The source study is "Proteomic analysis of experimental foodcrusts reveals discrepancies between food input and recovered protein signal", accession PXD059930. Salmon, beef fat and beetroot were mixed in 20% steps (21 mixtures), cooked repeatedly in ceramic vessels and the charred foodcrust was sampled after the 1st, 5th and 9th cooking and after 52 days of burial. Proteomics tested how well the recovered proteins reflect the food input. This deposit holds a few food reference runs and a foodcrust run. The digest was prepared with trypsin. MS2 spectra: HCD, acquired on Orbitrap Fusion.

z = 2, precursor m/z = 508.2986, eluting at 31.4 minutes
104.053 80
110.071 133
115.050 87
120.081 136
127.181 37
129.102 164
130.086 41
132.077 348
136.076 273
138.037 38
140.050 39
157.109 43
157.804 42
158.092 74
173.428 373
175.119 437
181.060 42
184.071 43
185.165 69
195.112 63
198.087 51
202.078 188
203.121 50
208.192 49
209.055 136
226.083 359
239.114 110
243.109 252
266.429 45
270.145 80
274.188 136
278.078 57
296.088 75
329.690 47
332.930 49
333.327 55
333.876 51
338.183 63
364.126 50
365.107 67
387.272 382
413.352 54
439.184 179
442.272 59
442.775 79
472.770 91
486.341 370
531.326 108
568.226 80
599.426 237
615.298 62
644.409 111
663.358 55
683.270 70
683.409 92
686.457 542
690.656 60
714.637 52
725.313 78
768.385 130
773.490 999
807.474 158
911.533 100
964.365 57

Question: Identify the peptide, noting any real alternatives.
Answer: NQSSLVLVR
Chance of being right: 99%

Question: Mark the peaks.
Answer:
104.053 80 ?
110.071 133 ?
115.050 87 ?
120.081 136 ?
127.181 37 ?
129.102 164 ?
130.086 41 ?
132.077 348 ?
136.076 273 ?
138.037 38 ?
140.050 39 ?
157.109 43 y1-H2O
157.804 42 ?
158.092 74 y1-NH3
173.428 373 ?
175.119 437 y1
181.060 42 ?
184.071 43 ?
185.165 69 ?
195.112 63 ?
198.087 51 ?
202.078 188 ?
203.121 50 ?
208.192 49 ?
209.055 136 ?
226.083 359 b2-NH3
239.114 110 ?
243.109 252 b2
266.429 45 ?
270.145 80 ?
274.188 136 y2
278.078 57 ?
296.088 75 ?
329.690 47 ?
332.930 49 ?
333.327 55 ?
333.876 51 ?
338.183 63 ?
364.126 50 ?
365.107 67 ?
387.272 382 y3
413.352 54 ?
439.184 179 ?
442.272 59 y8-H2O(2+)
442.775 79 ?
472.770 91 ?
486.341 370 y4
531.326 108 ?
568.226 80 ?
599.426 237 y5
615.298 62 ?
644.409 111 ?
663.358 55 ?
683.270 70 ?
683.409 92 ?
686.457 542 y6
690.656 60 ?
714.637 52 ?
725.313 78 ?
768.385 130 ?
773.490 999 y7
807.474 158 ?
911.533 100 ?
964.365 57 ?

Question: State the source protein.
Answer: LOW QUALITY PROTEIN: myomesin-2 (LOC106587535, A0A1S3PV04, Salmo salar), residues 1074 to 1082.

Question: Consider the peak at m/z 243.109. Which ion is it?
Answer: The m/z 243.109 peak is b2, meaning the first 2 residues (NQ), charge 1+.